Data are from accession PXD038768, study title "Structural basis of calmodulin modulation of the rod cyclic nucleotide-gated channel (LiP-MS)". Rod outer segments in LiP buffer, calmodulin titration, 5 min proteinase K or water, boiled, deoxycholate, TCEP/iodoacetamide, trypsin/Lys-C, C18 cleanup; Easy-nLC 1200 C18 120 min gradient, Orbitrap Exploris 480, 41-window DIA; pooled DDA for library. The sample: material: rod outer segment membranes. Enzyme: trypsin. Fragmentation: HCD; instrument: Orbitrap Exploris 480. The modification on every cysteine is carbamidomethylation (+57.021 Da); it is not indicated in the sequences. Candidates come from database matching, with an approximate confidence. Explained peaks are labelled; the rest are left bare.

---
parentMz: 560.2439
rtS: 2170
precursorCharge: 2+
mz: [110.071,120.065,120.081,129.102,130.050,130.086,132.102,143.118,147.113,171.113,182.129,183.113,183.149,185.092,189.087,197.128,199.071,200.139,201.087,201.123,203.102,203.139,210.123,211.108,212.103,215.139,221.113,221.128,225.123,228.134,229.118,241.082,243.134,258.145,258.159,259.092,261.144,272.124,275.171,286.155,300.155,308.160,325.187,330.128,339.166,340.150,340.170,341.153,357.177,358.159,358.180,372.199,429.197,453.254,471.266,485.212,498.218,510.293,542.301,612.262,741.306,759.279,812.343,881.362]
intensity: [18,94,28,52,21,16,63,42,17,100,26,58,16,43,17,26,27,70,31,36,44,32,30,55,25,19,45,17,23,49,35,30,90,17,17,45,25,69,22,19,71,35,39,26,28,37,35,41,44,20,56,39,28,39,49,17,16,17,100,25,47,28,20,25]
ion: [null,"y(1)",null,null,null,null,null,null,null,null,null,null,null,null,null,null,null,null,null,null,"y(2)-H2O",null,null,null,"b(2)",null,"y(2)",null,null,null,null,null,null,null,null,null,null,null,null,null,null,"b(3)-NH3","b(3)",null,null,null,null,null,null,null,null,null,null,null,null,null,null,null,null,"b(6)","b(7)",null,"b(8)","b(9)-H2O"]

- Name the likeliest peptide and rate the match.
  NPLGDDEASTT, firm